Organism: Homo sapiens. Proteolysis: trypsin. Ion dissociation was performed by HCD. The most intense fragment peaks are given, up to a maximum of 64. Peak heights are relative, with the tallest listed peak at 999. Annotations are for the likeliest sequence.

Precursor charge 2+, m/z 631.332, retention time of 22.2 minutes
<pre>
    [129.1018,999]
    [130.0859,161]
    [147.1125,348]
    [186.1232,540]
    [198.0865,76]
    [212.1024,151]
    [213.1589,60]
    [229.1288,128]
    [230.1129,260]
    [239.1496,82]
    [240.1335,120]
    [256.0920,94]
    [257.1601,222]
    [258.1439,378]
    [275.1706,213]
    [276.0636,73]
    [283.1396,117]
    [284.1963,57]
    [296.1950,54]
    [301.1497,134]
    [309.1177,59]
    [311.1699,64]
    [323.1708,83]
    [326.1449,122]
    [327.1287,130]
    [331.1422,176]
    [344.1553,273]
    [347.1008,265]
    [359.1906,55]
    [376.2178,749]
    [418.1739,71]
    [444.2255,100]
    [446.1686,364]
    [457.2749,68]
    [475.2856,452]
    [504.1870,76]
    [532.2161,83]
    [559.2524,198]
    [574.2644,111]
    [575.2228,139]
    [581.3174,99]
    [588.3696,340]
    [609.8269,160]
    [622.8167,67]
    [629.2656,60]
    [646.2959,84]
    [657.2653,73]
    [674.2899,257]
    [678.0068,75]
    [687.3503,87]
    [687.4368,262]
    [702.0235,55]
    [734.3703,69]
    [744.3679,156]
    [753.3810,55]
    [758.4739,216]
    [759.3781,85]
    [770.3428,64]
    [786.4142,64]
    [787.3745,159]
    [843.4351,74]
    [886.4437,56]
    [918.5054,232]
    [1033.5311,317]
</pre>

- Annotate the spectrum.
  129.1018: y(1)-18
130.0859: y(1)-17
147.1125: y(1)
212.1024: b(2)-17
213.1589: internal-VI
229.1288: b(2)
230.1129: internal-TQ
257.1601: y(2)-18
258.1439: y(2)-17
275.1706: y(2)
276.0636: internal-DC(cam)
284.1963: internal-AVI
326.1449: b(3)-18
327.1287: b(3)-17
331.1422: internal-C(cam)AV
344.1553: b(3)
347.1008: internal-DC(cam)A
359.1906: y(3)-17
376.2178: y(3)
444.2255: internal-C(cam)AVI
446.1686: internal-DC(cam)AV
457.2749: y(4)-18
475.2856: y(4)
504.1870: b(4)
575.2228: b(5)
581.3174: y(10)^2+
588.3696: y(5)
622.8167: p-17^2+
646.2959: a(6)
657.2653: b(6)-17
674.2899: b(6)
687.4368: y(6)
758.4739: y(7)
759.3781: a(7)
770.3428: b(7)-17
787.3745: b(7)
886.4437: b(8)
918.5054: y(8)
1033.5311: y(9)

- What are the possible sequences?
  (carb)-GKDC(cam)AVIVTQK
ID confidence: near certain

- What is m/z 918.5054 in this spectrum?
  The m/z 918.5054 peak is y(8), meaning the last 8 residues (CAVIVTQK), charge 1+.

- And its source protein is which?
  Proteasome subunit alpha type-6 (PSMA6, P60900), residues 44 to 54.

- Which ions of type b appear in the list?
  b2, b3, b4, b5, b6, b7 and b8.

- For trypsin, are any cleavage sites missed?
  Cleavage was missed after K2, for a total of 1.